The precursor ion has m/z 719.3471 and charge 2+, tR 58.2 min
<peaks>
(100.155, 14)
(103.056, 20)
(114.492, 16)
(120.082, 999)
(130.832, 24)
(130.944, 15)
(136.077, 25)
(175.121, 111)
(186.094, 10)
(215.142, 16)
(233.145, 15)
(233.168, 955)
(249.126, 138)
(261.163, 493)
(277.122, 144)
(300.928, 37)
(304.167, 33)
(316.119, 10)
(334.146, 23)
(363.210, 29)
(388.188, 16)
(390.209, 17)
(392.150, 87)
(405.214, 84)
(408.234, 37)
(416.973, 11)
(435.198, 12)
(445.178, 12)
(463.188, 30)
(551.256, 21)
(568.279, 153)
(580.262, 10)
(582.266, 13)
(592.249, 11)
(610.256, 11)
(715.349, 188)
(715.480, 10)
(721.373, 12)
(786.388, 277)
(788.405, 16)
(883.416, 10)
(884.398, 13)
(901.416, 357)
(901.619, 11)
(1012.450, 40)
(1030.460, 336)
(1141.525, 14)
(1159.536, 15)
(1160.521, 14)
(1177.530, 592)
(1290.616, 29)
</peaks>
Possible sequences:
#1 FLFEDAFYTER, probability 0.99
Mods: none; Theoretical neutral mass: 1436.6612 Da; Precursor mass error: +12.8 ppm; Matched intensity: 93%; Cleavages seen: 10 of 10; Species: Leuconostoc gasicomitatum; Measured neutral mass: 1436.680 Da; Order taken from the database: none
Peak identities: 120.08 -> imm F | 136.08 -> imm Y | 175.12 -> y1 | 233.17 -> a2 | 249.13 -> int FE-CO | 261.16 -> b2 | 277.12 -> int FE | 304.17 -> y2 | 316.12 -> int EDA | 334.15 -> int DAF | 388.19 -> y3-NH3 | 390.21 -> int LFE | 392.15 -> int FED | 405.21 -> y3 | 408.23 -> b3 | 463.19 -> int FEDA | 551.26 -> y4-NH3 | 568.28 -> y4 | 580.26 -> y9-H2O++ | 715.35 -> y5 | 786.39 -> y6 | 901.42 -> y7 | 1012.45 -> y8-H2O | 1030.46 -> y8 | 1177.53 -> y9 | 1290.62 -> y10

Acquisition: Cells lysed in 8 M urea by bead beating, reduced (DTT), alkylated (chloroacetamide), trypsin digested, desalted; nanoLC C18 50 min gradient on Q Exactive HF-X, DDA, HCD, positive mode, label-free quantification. Experimental condition: material: bacterial cells; medium: meat simulation medium; time: exponential growth phase. Digestion enzyme: trypsin. Fragmentation by HCD; spectra measured on Q Exactive HF-X.